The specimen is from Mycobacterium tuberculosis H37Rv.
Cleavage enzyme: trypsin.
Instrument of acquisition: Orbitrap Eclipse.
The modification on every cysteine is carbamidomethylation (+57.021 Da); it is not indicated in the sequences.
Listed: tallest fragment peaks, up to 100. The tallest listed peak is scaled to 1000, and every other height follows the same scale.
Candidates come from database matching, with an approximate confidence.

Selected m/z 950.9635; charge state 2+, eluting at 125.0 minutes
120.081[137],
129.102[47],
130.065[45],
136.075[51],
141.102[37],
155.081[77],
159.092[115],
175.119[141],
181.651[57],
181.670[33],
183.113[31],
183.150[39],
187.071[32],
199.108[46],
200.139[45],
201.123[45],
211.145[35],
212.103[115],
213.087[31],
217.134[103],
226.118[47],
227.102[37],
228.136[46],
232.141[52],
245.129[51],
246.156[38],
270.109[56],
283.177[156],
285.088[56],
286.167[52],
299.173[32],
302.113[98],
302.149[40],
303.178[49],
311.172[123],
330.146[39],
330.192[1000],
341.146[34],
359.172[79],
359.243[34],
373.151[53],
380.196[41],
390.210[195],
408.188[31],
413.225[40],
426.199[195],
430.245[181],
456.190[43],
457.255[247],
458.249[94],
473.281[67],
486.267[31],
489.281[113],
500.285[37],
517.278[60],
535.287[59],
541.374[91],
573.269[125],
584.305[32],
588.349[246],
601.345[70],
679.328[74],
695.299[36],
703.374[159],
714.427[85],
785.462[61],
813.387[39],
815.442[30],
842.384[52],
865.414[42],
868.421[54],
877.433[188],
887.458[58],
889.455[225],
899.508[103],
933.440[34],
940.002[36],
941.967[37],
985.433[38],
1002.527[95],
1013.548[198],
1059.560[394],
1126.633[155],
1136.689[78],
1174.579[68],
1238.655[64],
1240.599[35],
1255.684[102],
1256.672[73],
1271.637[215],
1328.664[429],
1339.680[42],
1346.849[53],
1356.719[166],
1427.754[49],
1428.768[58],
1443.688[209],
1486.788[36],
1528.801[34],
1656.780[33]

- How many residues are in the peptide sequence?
  19 residues long.

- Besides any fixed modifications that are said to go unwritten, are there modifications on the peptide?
  No, none.

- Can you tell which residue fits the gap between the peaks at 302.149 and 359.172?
  The distance between the peaks is 57.023, which fits the residue mass of glycine (G), 57.021.

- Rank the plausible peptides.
  FPGGVDGPDGLWDVVSAGR - 0.99

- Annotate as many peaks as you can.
  1328.664: y13
1059.560: y10
588.349: y6
889.455: y8
1271.637: y12
1443.688: y14
390.210: y4
426.199: internal PGGVD
877.433: y18^2
703.374: y7
175.119: y1
120.081: immonium F
573.269: b6
311.172: internal PGGV
159.092: immonium W
212.103: internal PGG
489.281: y5
217.134: a2
1002.527: y9
359.172: b4
1174.579: y11
270.109: internal DGP
868.421: y18-18^2
232.141: y2
245.129: b2
303.178: y3
302.149: b3
941.967: precursor-18^2
1656.780: y17
Likely interfering peptide: WDATATELNNALQNLAR [z=2] - y2 246.156, b2 302.113, y3 359.243, b3 373.151, y4 473.281, y5 601.345, y6 714.427, y7 785.462, y8 899.508, y9 1013.548, y10 1126.633, y11 1255.684, y12 1356.719, y13 1427.754, y14 1528.801